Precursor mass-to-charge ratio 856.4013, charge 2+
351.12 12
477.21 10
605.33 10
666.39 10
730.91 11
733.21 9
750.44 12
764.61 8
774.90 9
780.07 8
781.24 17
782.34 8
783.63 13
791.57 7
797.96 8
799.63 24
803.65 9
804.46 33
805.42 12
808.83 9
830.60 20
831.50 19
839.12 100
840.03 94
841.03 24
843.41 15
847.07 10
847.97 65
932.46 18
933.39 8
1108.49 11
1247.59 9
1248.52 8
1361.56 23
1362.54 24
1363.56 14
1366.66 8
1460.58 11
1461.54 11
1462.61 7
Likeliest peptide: NHVNSNNQAQQMAQK (99%)
Modifications: none
Calculated mass: 1710.7856 Da
Matched intensity: 37%
Precursor neutral mass: 1710.788 Da
Interpreted peaks: 477.21 y4, 605.33 y5, 733.21 y6, 804.46 y7, 932.46 y8, 1247.59 y11, 1361.56 y12, 1460.58 y13, 730.91 y13++, 799.63 y14++, 351.12 b3, 666.39 b6, 780.07 b7, 1366.66 b12, 783.63 b14++, 805.42 y7 M+1, 933.39 y8 M+1, 1248.52 y11 M+1, 1362.54 y12 M+1, 1461.54 y13 M+1

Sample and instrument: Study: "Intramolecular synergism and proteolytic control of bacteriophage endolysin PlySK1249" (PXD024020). The study covers Streptococcus agalactiae FSL S3-026 and Streptococcus dysgalactiae subsp. equisimilis SK1249. Digestion enzyme: trypsin. Fragment m/z values are accurate only to about 0.5.